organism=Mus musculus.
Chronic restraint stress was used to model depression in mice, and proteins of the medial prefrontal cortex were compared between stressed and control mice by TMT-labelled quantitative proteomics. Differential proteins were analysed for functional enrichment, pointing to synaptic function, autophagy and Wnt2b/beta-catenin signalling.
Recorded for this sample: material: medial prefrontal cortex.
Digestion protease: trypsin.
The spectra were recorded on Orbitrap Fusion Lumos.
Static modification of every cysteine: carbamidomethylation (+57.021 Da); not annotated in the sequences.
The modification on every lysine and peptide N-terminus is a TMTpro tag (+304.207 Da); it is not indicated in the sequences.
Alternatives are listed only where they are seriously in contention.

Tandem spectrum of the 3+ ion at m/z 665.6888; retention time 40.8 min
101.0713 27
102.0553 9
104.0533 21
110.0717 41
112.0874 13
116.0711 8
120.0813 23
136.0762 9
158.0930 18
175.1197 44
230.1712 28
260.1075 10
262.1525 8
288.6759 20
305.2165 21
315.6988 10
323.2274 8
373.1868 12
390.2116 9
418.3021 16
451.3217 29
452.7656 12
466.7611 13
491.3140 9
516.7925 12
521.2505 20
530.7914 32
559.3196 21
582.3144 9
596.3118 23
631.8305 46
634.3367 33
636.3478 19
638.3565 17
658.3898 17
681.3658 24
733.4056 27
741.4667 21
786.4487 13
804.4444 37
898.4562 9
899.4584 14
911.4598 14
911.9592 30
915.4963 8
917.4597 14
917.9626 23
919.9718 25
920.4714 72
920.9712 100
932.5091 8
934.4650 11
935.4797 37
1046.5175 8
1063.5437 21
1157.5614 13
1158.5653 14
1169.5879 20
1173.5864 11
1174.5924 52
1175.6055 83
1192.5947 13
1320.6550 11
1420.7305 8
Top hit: RDVQEQMAVLMQSR
Conf.: 99%
Mods: only the fixed ones
Elemental formula: C76[13C]7H144N24[15N]2O26S2
Theoretical neutral mass: 1994.0362 Da
Precursor mass error: +4.2 ppm
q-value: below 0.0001
Source protein: Rab GTPase-binding effector protein 1 (Rabep1, O35551)
Protein positions: 622-635
Species: Mus musculus
Neutral mass: 1994.045 Da
Stretches of unproven order: R1-D2
Matched peaks: 1174.59: b7-NH3; 631.83: b8 2+; 175.12: y1; 804.44: y7; 935.48: y8; 634.34: y5; 530.79: b6 2+; 101.07: immonium Q; 733.41: y6; 681.37: b9 2+; 596.31: b7 2+; 305.22: tag ion; 559.32: b2-NH3; 1063.54: y9; 104.05: immonium M; 288.68: b2 2+; 521.25: y4; 158.09: y1-NH3; 658.39: b3-NH3; 1192.59: y10; 466.76: b5 2+; 112.09: immonium R-NH3; 786.45: b4-NH3; 373.19: y3-NH3; 1320.66: y11; 260.11: internal QM; 102.06: immonium E; 390.21: y3; 262.15: y2; 932.51: b5; 1046.52: y9-NH3; 915.50: b5-NH3